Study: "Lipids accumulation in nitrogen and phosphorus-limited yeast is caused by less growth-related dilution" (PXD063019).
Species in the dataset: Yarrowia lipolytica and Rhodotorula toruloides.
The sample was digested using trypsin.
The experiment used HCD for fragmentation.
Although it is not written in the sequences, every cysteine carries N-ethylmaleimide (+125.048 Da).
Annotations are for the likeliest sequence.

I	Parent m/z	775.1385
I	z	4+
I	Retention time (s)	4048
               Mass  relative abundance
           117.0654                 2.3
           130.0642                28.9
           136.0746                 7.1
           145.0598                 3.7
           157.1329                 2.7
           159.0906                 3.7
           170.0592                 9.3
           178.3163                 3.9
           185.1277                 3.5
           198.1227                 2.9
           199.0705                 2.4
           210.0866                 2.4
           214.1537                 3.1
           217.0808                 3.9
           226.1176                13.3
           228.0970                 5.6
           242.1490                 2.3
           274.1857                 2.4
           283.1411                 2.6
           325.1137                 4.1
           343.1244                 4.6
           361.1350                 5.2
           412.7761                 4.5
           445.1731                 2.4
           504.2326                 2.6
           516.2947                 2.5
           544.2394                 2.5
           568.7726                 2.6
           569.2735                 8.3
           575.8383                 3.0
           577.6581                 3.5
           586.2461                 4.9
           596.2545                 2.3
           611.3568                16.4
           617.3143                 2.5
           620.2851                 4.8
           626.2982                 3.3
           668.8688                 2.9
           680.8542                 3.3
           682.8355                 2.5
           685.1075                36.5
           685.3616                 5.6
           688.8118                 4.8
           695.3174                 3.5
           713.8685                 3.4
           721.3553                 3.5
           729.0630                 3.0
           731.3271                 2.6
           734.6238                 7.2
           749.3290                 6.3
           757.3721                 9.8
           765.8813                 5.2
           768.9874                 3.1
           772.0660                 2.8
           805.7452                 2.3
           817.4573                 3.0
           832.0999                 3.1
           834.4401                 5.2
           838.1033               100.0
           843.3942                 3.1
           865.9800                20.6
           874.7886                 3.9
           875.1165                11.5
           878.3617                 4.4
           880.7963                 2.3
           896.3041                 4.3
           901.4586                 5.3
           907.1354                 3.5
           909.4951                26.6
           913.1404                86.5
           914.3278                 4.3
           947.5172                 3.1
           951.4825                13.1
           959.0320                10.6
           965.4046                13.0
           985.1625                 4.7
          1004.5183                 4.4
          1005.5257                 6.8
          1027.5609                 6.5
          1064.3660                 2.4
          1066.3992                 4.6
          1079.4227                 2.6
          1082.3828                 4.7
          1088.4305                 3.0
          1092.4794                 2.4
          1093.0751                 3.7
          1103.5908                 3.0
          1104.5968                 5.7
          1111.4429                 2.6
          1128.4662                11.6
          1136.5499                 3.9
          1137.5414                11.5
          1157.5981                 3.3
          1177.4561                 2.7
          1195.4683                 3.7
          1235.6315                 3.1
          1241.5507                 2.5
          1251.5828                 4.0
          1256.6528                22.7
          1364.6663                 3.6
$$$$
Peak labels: 838.1033 y23³⁺, 913.1404 y25³⁺, 909.4951 y17²⁺, 1256.6528 y23²⁺, 865.9800 y16²⁺, 611.3568 y11²⁺, 226.1176 int(PQ), 951.4825 y26³⁺, 959.0320 y18²⁺, 1027.5609 y19²⁺, 228.0970 b3-H2O, 361.1350 b4, 586.2461 b6, 985.1625 y27³⁺, 343.1244 b4-H2O, 412.7761 y7²⁺, 217.0808 int(TD), 145.0598 b2, 1093.0751 y20²⁺, 577.6581 y16³⁺, 695.3174 int(PTEMHV), 185.1277 int(LA), 713.8685 y26⁴⁺, 1157.5981 y21²⁺, 575.8383 y10²⁺, 729.0630 y20³⁺, 817.4573 y15²⁺, 198.1227 int(PQ-CO), 668.8688 y12²⁺, 772.0660 y21³⁺, 157.1329 int(LA-CO), 283.1411 int(APN), 516.2947 y14³⁺, 199.0705 int(TD-H2O), 805.7452 y22³⁺, 880.7963 y24³⁺, 117.0654 a2
Interpretation: GSTDPQPTEMHVSPSPLDAPNDLALVRPR
Match probability: 0.99
Modifications: none; Calculated mass: 3096.5298 Da; Mass error: -1.6 ppm; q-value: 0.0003; Precursor neutral mass: 3096.525 Da; Order taken from the database: G1-S2, P16-L17, P20-D22, L23-R29